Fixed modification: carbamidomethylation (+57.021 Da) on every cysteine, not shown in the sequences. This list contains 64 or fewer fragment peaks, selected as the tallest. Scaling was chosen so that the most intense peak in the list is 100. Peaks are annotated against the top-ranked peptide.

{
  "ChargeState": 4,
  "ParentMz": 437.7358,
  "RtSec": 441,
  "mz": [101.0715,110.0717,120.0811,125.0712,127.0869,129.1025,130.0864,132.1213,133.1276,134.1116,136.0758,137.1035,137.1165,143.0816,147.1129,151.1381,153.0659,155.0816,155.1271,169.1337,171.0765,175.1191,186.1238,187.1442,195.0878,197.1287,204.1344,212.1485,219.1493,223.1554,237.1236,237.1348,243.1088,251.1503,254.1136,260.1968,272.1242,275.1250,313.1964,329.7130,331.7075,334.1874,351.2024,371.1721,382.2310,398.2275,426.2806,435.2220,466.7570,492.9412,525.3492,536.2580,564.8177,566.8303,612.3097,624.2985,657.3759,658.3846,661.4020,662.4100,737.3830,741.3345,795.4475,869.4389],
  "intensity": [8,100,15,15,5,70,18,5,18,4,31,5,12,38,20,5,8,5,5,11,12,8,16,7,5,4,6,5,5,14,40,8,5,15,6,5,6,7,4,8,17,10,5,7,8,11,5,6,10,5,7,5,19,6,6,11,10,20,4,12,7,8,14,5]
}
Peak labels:
147.1129	y1
260.1968	y2
658.3846	y6
795.4475	y7
398.2275	y7^2
466.7570	y8^2
564.8177	y10^2
657.3759	y12^2
492.9412	y13^3
171.0765	b2
272.1242	b3
129.1025	y1-H2O
130.0864	y1-NH3
153.0659	b2-H2O
254.1136	b3-H2O
143.0816	a2
169.1337	int. PV-CO
186.1238	int. GK
195.0878	int. HG
197.1287	int. PV
237.1348	int. VH
243.1088	int. NQ
275.1250	int. HH
334.1874	int. PVH
101.0715	Q immonium
110.0717	H immonium
136.0758	Y immonium
Top hit: (+42.01)-GATYGKPVHHGVNQLK
ID confidence: 99%
PTMs: acetylation on the N-terminus
Calculated monoisotopic mass: 1746.9166 Da
Mass error: -1.4 ppm
From protein: Large ribosomal subunit protein eL15 (RPL15, P61313)

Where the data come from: Sample species: Homo sapiens. Conditions of this sample: strain: SH-SY5Y; material: cells; genotype: tetracycline-inducible TrkA expression, induced; treatment: NGF, unstimulated control (SILAC mix); method: Q Exactive, triple SILAC labelling; extract: whole proteome, fractionated; silac time points: 0, 24, 48 h; fraction: F9. Proteolytic enzyme: trypsin. The fragments were produced by HCD.